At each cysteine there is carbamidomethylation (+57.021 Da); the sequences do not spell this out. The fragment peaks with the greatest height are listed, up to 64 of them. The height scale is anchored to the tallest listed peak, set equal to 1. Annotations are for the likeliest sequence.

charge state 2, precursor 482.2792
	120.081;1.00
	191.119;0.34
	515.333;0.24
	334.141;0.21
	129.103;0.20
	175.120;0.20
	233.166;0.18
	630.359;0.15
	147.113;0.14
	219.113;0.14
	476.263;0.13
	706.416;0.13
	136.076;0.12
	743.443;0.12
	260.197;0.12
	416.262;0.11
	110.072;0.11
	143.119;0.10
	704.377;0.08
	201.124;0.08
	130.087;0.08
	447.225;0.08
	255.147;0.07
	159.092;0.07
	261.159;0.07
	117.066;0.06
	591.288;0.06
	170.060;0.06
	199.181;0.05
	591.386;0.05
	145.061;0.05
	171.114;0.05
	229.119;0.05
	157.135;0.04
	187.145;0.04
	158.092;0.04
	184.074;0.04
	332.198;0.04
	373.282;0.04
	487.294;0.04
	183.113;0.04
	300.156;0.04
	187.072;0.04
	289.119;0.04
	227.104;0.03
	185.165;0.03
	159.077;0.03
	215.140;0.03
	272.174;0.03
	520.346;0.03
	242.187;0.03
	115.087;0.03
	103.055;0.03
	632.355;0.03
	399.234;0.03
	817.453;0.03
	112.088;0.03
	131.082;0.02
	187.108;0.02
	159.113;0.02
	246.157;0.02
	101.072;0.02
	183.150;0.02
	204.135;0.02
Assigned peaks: 120.081 immonium F, 334.141 internal DAF, 129.103 y1-H2O, 147.113 y1, 706.416 y6, 260.197 y2, 130.087 y1-NH3, 447.225 internal IDAF, 117.066 a2, 591.386 y5, 145.061 b2, 332.198 internal AFL, 373.282 y3, 300.156 internal IDA, 520.346 y4, 242.187 y2-H2O, 817.453 b8
Peptide call: SGIDAFLLK (prob. 98%)
Theoretical neutral mass: 962.5437 Da
Mass error: +0.2 ppm
Matched intensity: 41%
Bond coverage: 7 of 8
Specificity: one end was not made by the enzyme

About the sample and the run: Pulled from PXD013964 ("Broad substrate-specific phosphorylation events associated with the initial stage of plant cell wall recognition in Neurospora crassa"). This one is from Neurospora crassa. Experimental condition: strain: FGSC 2489; genotype: wild type; medium: Vogel's salts, pre-grown on 2% sucrose; treatment: D-xylose; dose: 2 mM; time: 2 minute. The digestion used trypsin. These spectra were measured on Q Exactive.